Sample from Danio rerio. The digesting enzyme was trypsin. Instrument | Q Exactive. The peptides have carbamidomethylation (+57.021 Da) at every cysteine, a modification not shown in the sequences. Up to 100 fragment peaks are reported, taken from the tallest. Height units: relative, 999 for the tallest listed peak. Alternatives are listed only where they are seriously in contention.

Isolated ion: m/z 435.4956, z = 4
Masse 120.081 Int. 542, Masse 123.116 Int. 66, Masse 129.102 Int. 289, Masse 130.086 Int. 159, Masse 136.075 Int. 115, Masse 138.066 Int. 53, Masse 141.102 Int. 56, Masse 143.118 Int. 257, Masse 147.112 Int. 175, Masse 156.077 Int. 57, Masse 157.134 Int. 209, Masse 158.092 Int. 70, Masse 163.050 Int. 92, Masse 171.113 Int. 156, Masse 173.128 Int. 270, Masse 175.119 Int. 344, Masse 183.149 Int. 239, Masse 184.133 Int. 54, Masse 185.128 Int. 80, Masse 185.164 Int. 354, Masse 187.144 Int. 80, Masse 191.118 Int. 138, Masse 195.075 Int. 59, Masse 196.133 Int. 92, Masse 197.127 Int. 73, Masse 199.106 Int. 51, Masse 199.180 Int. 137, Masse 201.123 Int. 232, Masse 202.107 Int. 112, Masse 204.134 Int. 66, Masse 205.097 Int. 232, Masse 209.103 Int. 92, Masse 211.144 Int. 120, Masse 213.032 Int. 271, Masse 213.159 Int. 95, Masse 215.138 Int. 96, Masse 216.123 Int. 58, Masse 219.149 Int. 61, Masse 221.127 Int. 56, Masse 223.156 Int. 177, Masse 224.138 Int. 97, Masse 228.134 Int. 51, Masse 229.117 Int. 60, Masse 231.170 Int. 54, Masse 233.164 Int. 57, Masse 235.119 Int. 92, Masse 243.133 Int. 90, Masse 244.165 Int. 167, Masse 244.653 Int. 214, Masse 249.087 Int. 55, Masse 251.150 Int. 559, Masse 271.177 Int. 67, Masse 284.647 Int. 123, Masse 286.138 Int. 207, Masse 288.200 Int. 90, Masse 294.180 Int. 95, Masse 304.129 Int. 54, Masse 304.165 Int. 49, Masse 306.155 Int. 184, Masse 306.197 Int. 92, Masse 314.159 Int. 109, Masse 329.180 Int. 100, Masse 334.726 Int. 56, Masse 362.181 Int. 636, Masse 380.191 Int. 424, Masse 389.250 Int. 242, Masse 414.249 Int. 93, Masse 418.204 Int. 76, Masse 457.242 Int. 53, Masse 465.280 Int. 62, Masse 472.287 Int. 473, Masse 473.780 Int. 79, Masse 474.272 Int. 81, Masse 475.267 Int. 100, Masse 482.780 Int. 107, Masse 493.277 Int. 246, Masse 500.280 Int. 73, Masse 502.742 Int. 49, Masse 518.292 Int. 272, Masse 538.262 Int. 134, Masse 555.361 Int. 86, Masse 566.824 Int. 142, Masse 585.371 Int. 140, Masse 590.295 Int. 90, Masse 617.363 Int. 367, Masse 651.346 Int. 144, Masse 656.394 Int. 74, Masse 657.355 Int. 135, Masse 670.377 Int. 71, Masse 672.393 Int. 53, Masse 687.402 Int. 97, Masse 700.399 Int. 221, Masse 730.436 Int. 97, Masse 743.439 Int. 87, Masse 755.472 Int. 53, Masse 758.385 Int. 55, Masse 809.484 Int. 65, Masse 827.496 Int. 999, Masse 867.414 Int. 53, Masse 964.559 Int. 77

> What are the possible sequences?
HLEINPAHPIVETLR (confidence 0.99)

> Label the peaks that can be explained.
158.09 is y1-NH3, 175.12 is y1, 223.16 is a2, 251.15 is b2, 271.18 is y2-NH3, 288.20 is y2, 304.17 is b5(2+), 306.16 is internal PAH, 362.18 is b3-H2O, 380.19 is b3, 389.25 is y3, 414.25 is y7(2+), 465.28 is a4, 473.78 is y8-H2O(2+), 474.27 is y8-NH3(2+), 475.27 is b4-H2O, 482.78 is y8(2+), 493.28 is b4, 500.28 is y4-H2O, 518.29 is y4, 566.82 is y10(2+), 590.30 is b5-NH3, 617.36 is y5, 730.44 is y6, 758.39 is b7-NH3, 809.48 is y7-H2O, 827.50 is y7, 964.56 is y8

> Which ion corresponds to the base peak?
m/z 827.496 is labelled y7, which refers to the last 7 residues (PIVETLR), charge 1+.